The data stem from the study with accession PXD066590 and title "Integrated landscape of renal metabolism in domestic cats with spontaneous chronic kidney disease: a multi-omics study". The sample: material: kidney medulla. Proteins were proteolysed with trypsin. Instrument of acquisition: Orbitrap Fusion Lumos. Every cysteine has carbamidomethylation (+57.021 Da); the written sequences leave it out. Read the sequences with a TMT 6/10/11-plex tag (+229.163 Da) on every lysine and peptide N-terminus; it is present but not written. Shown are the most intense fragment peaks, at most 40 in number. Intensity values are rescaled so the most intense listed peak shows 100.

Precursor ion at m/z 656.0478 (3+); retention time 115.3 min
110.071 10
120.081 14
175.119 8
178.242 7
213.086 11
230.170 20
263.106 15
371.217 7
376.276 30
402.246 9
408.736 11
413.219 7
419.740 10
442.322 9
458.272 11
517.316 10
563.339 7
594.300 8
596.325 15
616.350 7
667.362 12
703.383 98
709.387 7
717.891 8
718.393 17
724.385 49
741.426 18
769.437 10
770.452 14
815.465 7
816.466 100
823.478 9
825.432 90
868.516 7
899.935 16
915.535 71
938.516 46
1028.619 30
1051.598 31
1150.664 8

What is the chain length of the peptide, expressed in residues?
Number of residues: 18.

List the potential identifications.
1. SVTGEIVLITGAGHGIGR (99%)

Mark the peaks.
b6 at 816.47 | b5 at 703.38 | y9 at 825.43 | b7 at 915.54 | y8 at 724.39 | y10 at 938.52 | y11 at 1051.60 | b8 at 1028.62 | tag ion at 230.17 | y6 at 596.33 | y7 at 667.36 | Imm-H at 110.07 | b3 at 517.32 | y4 at 402.25 | y1 at 175.12 | y12 at 1150.66 | y9^2 at 413.22